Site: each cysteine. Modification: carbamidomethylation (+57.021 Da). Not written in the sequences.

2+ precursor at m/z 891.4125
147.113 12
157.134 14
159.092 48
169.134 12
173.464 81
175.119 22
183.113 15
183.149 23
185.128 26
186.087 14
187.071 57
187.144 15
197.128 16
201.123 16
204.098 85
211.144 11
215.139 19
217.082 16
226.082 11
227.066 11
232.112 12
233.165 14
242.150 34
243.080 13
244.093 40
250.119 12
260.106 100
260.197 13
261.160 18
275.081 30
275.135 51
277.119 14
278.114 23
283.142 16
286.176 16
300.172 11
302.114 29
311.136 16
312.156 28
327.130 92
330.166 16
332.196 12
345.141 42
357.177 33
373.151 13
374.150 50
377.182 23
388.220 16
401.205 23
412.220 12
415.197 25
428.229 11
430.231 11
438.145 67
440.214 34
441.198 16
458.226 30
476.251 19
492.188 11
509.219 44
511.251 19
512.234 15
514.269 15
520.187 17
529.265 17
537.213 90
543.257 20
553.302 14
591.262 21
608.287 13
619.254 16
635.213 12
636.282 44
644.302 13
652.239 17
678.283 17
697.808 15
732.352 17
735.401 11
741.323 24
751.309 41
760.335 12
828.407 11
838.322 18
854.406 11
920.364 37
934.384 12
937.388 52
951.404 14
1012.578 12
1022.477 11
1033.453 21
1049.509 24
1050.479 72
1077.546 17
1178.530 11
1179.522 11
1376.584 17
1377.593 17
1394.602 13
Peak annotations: 260.106 (b2) | 327.130 (internal-QDT-18) | 537.213 (b4) | 204.098 (y2) | 1050.479 (b8) | 438.145 (internal-CNY) | 187.071 (y2-17) | 937.388 (b7) | 275.135 (y3) | 374.150 (b3) | 159.092 (Imm-W) | 509.219 (a4) | 636.282 (b5) | 345.141 (internal-QDT) | 751.309 (b6) | 920.364 (b7-17) | 357.177 (internal-IQD) | 458.226 (internal-IQDT) | 312.156 (internal-DTI-18) | 415.197 (internal-DWI) | 377.182 (internal-NYV) | 401.205 (internal-DTIA) | 1033.453 (b8-17) | 543.257 (internal-DWIQ) | 520.187 (b4-17) | 1377.593 (b11-18 isotope) | 732.352 (y7) | 1376.584 (b11-18) | 619.254 (b5-17) | 286.176 (internal-TIA) | 330.166 (internal-DTI) | 388.220 (y4) | 514.269 (internal-VDWI) | 186.087 (y2-18) | 1394.602 (b11) | 608.287 (a5) | 232.112 (a2) | 428.229 (internal-WIQ) | 1178.530 (b9) | 1022.477 (a8) | 828.407 (y8-17)
Match: VCNYVDWIQDTIAAN, probability 99%
Precursor mass error: +0.8 ppm | Share of listed intensity explained: 57% | Bonds covered: 11 of 14 | Residues the ladder does not order: V1-C2, D10-T11, A14-N15

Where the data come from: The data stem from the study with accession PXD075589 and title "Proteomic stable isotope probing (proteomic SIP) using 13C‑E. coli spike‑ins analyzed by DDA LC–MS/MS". The proteins were cleaved with trypsin. Tandem mass spectra were obtained on Orbitrap Fusion by means of HCD fragmentation.